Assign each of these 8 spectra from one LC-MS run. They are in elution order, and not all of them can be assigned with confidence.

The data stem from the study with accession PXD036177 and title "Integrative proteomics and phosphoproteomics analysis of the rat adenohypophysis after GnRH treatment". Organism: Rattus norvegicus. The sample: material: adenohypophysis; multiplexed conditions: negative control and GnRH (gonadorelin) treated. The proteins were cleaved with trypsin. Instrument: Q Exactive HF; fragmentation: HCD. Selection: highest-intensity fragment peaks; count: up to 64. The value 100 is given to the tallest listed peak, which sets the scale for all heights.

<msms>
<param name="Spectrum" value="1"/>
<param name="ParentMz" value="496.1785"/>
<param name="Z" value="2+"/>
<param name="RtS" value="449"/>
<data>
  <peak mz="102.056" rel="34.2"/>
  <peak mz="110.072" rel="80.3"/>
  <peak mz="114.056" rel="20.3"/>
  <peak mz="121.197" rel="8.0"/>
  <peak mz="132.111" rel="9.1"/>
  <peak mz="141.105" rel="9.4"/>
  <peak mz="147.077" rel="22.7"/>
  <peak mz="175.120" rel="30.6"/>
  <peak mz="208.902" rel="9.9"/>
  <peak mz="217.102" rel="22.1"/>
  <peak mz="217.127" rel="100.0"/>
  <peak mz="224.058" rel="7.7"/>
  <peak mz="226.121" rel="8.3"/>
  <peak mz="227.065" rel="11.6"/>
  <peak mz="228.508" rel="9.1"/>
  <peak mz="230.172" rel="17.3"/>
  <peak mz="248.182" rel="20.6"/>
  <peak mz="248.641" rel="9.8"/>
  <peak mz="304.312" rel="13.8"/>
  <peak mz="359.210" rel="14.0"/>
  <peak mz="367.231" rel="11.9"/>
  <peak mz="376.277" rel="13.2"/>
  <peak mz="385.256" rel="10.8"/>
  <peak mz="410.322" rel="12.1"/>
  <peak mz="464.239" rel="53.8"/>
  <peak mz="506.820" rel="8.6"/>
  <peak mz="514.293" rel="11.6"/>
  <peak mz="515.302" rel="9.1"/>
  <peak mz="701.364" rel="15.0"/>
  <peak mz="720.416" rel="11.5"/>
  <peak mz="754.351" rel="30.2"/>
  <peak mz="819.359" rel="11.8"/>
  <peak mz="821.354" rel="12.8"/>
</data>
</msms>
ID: no reliable match

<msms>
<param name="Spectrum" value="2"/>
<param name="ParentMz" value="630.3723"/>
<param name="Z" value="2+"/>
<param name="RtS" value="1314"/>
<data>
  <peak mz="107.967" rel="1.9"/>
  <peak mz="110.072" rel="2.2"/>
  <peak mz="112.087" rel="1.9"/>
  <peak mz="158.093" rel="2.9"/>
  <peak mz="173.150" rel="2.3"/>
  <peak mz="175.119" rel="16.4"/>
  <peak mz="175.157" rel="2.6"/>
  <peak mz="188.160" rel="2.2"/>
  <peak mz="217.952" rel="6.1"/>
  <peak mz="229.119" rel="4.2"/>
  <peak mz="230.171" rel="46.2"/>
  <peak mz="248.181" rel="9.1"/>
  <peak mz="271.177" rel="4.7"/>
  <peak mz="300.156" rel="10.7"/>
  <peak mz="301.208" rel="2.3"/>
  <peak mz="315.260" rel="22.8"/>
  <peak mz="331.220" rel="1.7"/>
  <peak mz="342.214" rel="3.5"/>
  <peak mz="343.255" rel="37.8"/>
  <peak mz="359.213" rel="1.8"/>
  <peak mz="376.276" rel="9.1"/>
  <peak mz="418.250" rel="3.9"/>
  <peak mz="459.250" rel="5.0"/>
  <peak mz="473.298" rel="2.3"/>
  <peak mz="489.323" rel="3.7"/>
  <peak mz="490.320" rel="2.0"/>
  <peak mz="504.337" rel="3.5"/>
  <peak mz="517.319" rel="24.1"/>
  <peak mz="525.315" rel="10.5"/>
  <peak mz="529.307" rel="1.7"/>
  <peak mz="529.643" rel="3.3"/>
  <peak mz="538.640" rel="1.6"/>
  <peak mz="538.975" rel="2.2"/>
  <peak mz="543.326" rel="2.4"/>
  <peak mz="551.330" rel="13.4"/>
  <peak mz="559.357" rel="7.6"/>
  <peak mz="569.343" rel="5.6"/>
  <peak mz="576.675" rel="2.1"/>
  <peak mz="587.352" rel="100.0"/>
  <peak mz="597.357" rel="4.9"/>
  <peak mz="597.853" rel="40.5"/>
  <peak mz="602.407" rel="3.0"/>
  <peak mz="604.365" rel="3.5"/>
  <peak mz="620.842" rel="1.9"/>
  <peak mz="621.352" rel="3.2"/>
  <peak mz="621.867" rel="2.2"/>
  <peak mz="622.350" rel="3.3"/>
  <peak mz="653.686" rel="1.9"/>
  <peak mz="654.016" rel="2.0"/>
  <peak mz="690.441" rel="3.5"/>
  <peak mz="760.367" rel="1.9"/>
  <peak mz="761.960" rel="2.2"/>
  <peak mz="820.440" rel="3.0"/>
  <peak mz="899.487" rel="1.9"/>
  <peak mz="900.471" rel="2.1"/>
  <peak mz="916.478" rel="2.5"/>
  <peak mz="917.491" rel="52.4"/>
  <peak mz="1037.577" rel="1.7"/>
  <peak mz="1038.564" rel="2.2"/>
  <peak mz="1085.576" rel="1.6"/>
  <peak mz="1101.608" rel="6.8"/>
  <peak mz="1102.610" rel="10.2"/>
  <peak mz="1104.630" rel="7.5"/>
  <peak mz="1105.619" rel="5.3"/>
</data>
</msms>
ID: [+229.1629]-IPSENNK[+229.1629]
ID confidence: fair, 70%
Alternatives: anything else - speculative, 30%
Fragment annotation: 376.276 y1; 490.320 y2; 604.365 y3; 820.440 y5; 917.491 y6; 459.250 y6++; 343.255 b1; 473.298 y2-NH3; 899.487 y6-H2O; 900.471 y6-NH3; 315.260 a1; 230.171 tag ion

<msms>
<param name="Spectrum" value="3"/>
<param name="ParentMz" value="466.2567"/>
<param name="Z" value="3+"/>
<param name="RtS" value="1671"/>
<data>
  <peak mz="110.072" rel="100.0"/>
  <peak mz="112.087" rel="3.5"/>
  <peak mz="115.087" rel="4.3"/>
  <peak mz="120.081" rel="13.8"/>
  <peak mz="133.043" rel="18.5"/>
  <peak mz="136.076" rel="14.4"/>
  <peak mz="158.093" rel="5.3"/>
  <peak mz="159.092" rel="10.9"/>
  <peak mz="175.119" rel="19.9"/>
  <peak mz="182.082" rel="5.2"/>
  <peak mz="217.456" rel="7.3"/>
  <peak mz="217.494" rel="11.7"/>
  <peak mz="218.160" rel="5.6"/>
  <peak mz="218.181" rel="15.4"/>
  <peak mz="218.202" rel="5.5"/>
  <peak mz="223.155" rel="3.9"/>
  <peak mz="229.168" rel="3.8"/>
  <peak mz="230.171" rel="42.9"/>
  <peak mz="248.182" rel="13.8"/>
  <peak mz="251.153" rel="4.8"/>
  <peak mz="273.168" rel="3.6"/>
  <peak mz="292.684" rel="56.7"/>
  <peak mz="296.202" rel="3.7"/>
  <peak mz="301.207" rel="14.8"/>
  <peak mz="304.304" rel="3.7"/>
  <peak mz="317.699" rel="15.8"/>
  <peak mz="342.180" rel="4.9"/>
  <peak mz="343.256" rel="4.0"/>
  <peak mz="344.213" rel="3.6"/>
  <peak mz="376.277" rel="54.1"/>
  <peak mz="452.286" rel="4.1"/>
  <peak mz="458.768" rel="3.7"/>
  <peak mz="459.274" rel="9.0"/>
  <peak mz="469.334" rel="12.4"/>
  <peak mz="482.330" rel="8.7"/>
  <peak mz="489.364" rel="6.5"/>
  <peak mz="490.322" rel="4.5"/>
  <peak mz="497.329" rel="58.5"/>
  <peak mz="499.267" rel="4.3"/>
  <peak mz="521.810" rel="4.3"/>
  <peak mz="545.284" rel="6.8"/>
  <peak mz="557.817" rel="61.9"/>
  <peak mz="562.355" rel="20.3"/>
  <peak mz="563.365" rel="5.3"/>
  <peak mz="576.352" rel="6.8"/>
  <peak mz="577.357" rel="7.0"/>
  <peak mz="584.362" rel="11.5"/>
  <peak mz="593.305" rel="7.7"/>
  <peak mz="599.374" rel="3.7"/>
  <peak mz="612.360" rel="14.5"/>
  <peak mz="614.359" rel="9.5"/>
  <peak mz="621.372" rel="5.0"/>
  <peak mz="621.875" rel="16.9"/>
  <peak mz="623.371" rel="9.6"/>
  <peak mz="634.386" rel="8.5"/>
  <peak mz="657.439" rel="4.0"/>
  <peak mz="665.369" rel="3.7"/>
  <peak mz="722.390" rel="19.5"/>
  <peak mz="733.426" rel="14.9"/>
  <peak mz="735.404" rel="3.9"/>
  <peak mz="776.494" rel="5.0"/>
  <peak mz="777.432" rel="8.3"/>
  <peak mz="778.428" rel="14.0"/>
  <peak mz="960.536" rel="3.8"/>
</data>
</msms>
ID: unidentified

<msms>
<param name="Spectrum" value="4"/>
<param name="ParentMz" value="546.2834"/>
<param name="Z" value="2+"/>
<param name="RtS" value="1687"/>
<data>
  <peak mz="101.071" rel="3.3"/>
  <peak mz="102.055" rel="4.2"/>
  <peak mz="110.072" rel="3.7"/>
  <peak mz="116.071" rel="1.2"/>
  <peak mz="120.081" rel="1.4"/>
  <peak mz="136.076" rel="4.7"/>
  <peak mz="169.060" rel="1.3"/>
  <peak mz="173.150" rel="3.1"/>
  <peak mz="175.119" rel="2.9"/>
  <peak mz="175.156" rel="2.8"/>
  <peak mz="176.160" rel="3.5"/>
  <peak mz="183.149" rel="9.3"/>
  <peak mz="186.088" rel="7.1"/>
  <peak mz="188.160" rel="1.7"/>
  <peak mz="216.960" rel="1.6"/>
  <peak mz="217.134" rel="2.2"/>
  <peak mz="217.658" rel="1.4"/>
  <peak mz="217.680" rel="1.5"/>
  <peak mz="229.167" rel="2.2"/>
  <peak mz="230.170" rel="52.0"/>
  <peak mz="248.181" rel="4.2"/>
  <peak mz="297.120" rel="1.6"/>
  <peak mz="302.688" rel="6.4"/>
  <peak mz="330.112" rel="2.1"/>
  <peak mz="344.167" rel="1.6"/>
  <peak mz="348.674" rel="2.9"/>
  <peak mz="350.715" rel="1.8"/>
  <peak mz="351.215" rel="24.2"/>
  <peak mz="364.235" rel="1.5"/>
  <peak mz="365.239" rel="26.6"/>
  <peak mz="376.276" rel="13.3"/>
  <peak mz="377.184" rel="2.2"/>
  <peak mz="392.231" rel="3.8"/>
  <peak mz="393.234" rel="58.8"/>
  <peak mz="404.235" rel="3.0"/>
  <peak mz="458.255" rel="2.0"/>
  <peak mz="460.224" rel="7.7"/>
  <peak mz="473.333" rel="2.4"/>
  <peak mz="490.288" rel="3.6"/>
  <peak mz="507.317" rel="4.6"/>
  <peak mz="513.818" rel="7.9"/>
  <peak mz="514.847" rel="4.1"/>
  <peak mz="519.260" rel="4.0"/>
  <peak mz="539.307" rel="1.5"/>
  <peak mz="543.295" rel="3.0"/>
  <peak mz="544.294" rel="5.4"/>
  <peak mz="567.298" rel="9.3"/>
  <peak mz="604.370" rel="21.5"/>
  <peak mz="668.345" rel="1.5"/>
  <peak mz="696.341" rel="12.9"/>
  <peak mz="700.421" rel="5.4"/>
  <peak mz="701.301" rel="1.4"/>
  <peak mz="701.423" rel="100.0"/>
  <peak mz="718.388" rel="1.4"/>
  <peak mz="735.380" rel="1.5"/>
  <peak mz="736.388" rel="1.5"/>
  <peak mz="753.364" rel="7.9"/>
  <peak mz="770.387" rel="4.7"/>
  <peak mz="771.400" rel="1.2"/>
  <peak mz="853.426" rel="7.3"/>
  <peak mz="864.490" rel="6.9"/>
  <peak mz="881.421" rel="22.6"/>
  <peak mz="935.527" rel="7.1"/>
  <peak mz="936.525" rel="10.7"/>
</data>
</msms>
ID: unidentified

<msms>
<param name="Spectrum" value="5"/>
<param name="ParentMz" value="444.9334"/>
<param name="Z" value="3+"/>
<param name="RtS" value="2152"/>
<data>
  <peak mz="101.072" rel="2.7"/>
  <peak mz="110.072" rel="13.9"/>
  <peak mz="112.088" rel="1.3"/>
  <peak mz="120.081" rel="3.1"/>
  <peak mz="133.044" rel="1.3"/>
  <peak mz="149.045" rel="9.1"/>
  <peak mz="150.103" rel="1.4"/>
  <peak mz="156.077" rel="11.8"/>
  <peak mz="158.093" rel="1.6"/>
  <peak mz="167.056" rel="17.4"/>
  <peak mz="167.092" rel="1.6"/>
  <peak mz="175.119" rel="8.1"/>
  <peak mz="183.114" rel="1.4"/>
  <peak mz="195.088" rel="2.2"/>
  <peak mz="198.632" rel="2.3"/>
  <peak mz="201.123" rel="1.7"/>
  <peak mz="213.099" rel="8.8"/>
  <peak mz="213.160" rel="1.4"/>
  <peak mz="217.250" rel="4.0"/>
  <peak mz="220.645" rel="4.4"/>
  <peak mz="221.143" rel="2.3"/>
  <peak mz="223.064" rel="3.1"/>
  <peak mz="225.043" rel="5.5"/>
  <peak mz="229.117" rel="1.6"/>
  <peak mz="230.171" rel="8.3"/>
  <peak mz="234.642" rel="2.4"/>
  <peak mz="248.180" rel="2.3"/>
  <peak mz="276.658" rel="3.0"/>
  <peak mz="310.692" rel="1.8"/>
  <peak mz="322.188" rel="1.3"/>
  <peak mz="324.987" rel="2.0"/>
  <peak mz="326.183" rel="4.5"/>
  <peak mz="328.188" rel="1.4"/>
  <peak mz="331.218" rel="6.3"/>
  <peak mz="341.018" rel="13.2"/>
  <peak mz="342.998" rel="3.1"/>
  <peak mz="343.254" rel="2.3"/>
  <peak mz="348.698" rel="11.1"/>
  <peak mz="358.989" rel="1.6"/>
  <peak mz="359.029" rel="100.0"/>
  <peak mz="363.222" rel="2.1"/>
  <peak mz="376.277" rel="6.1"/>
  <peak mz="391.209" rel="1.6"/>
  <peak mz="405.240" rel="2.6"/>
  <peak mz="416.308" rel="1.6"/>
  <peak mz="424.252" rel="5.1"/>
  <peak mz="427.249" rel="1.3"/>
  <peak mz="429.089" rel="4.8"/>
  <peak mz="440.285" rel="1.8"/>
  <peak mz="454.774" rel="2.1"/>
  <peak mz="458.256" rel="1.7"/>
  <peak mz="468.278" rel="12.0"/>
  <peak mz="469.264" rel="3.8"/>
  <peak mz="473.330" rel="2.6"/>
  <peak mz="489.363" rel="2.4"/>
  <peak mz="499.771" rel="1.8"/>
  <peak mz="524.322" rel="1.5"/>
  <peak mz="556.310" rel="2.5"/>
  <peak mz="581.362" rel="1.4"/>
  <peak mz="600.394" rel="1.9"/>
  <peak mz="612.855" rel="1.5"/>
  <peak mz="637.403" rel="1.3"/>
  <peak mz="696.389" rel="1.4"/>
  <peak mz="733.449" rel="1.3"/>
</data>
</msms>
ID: unidentified

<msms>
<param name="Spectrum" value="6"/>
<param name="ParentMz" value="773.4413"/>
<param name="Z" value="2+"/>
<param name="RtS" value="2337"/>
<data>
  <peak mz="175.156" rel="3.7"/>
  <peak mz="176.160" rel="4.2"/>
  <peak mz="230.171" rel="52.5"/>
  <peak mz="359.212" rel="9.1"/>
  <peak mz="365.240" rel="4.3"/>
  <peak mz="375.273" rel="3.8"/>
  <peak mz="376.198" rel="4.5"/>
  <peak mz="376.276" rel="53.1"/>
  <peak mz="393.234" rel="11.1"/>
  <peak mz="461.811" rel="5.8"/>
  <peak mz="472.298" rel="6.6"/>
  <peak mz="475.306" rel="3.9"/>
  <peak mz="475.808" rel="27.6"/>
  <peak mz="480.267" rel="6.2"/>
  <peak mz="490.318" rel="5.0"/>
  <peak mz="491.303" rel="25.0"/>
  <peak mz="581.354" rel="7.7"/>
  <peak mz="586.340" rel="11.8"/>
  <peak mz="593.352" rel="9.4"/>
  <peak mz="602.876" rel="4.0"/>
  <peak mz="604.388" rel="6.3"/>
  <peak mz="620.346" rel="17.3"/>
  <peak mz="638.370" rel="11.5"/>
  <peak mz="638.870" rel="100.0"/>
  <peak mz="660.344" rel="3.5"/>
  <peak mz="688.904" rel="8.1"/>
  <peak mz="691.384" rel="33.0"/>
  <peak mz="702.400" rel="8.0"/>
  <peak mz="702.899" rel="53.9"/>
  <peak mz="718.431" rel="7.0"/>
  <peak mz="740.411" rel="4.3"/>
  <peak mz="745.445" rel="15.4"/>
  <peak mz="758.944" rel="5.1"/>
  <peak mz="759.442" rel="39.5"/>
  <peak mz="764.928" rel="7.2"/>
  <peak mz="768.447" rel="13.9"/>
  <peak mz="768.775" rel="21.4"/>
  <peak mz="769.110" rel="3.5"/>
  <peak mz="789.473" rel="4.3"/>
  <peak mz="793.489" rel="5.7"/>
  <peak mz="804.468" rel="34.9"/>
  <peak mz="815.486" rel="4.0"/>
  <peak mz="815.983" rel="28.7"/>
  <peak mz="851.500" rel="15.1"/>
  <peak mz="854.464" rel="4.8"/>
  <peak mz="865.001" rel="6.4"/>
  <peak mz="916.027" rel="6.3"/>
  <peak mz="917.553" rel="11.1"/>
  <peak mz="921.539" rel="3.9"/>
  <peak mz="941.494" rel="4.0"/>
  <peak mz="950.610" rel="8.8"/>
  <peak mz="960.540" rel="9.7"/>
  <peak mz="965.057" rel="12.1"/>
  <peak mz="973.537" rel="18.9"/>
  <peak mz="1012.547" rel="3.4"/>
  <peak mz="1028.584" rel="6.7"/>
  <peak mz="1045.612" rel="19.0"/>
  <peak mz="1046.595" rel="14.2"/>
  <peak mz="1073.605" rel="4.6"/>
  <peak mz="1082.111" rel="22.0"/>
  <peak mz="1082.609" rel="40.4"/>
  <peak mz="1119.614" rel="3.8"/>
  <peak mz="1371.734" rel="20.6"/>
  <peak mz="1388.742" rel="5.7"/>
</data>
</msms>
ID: no reliable match

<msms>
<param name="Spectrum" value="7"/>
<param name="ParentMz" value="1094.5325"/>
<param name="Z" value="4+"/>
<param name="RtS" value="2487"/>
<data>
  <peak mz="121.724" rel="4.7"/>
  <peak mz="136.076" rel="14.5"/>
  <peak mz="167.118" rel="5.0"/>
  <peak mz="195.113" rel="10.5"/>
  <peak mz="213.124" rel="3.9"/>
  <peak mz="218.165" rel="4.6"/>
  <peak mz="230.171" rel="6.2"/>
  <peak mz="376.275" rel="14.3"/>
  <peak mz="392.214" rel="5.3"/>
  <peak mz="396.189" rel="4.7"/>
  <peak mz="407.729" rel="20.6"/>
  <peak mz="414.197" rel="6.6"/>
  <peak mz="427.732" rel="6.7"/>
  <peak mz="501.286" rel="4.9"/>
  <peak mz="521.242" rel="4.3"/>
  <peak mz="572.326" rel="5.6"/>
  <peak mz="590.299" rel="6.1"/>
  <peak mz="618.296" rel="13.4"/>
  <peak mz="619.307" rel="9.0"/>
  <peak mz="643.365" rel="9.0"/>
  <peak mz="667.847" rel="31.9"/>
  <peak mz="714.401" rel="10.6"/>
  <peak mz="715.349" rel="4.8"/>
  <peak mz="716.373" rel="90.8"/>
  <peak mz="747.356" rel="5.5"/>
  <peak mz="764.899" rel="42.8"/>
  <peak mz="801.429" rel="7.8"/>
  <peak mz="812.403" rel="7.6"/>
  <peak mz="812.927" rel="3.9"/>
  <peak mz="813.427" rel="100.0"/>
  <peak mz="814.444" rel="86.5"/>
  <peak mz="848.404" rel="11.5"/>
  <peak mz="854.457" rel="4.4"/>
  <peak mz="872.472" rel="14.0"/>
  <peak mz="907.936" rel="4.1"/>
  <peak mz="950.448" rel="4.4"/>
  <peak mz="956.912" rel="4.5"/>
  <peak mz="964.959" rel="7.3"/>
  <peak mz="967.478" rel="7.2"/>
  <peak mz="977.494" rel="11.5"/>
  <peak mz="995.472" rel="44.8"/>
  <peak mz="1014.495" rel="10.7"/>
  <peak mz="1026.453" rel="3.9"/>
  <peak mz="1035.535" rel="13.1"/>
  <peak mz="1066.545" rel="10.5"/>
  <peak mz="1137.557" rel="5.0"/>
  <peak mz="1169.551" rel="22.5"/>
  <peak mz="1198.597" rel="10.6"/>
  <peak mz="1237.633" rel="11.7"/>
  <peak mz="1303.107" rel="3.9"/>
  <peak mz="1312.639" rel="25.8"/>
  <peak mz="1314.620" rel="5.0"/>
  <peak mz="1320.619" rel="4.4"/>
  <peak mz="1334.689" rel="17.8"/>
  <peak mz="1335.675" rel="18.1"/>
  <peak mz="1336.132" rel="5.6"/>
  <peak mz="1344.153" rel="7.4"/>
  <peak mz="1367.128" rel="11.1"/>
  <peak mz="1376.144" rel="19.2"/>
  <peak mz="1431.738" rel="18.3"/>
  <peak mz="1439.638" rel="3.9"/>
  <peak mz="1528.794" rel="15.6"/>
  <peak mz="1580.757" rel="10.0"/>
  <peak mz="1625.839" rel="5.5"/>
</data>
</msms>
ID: no peptide assigned

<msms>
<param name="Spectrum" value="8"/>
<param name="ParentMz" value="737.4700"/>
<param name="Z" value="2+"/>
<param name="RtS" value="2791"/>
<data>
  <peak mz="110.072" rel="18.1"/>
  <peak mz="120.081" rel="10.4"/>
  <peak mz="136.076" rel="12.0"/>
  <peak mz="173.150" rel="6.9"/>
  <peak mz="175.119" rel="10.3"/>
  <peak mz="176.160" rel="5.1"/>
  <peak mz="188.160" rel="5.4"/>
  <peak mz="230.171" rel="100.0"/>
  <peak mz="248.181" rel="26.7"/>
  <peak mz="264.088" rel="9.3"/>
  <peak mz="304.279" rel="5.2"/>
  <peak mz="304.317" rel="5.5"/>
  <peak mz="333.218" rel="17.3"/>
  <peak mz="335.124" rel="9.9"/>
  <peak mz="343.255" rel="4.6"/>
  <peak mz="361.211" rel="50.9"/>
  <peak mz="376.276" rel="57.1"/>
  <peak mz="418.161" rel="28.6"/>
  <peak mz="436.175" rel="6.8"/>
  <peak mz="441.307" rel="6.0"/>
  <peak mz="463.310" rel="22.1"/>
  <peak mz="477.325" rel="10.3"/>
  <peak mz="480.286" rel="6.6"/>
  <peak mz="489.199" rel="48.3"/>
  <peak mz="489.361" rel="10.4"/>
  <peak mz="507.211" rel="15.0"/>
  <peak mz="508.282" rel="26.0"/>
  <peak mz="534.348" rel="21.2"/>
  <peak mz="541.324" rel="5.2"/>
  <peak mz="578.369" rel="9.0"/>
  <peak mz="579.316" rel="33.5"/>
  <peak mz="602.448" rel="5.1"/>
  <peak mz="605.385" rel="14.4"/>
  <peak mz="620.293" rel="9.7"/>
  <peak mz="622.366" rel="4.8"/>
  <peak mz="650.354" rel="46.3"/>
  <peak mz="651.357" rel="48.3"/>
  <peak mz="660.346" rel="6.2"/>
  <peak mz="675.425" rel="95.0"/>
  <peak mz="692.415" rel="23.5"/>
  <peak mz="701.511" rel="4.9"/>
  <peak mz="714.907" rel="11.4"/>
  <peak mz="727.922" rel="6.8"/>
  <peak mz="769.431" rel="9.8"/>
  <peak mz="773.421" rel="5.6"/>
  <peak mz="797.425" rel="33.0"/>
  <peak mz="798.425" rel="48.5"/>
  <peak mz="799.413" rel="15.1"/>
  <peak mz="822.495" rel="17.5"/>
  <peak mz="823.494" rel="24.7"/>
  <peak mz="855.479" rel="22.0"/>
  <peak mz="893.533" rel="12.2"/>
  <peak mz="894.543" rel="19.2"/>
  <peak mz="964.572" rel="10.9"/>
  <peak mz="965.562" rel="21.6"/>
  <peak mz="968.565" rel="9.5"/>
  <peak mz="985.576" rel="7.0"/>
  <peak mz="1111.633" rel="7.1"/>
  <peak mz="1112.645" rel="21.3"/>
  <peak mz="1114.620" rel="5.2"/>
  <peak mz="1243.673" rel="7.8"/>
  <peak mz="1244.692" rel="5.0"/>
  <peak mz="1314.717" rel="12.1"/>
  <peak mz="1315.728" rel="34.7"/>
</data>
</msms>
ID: [+229.1629]-TEEAIVLLK[+229.1629]
ID confidence: fair, 75%
Alternatives: anything else - speculative, 25%
Fragment annotation: 376.276 y1; 489.361 y2; 602.448 y3; 701.511 y4; 660.346 b4; 773.421 b5; 985.576 b7; 230.171 tag ion
Likely also present: [+229.1629]-MFAAFPTTK[+229.1629] (2+), giving 477.325 y2; 508.282 b2; 578.369 y3; 579.316 b3; 650.354 b4; 675.425 y4; 797.425 b5; 822.495 y5; 893.533 y6; 964.572 y7; 1111.633 y8